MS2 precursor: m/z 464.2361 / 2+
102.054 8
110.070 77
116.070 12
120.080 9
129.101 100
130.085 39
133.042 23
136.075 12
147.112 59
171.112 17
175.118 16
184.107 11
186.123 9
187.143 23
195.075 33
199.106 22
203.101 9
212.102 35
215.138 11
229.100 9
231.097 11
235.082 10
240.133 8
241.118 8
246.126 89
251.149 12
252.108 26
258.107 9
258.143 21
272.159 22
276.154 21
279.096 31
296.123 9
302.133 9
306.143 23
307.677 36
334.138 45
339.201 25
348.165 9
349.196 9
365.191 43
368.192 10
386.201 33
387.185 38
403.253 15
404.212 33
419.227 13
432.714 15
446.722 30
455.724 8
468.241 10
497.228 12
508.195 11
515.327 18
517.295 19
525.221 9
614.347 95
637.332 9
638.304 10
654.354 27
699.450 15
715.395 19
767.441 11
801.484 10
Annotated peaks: {"y1": 147.112, "y3": 403.253, "y5": 654.354, "y6": 767.441, "b4": 525.221, "b5": 638.304, "y1-18": 129.101, "y1-17": 130.085, "y2-18": 272.159, "y5-17": 637.332, "b4-17": 508.195, "a1": 133.042, "a2": 246.126, "a4": 497.228, "parent-17(2+)": 455.724, "internal-INH": 365.191, "H immonium": 110.070}
Peptide candidates:
  C[+57.0215]INHLE[+14.0157]K | 85%
  other | 15%
Theoretical neutral mass: 926.4644 Da
Mass error: -7.3 ppm
Intensity explained: 38%
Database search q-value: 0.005
Stretches of unproven order: N3-H4

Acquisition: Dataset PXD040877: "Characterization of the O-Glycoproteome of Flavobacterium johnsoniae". This one is from Flavobacterium johnsoniae UW101. Experimental condition: strain: UW101; material: soluble fraction; extract: SDS-PAGE gel bands, trypsin digest. Proteins were digested with trypsin. Analysis was carried out on Orbitrap Fusion Lumos.